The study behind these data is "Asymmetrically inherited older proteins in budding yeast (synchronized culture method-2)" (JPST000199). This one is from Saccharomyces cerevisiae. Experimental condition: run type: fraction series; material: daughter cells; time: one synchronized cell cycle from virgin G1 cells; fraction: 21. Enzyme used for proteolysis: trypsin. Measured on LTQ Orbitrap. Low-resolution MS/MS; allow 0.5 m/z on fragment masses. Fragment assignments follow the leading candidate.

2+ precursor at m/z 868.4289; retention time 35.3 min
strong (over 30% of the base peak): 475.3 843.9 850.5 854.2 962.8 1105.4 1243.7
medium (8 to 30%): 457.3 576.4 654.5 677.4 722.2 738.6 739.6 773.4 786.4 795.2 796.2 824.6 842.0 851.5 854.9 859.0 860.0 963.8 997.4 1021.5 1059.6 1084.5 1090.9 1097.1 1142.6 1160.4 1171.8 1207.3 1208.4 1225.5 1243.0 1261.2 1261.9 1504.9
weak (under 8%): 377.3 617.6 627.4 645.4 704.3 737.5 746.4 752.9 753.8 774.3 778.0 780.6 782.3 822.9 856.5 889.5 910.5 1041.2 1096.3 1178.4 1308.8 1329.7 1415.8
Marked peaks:
mz,ion
910.5,y9
1084.5,y11
1171.8,y12
1243.0,y13
1329.7,y14
795.2,y17^2
739.6,b8
Likeliest peptide: FTASSASSSNLTTPGSSK[+6.0201] [medium]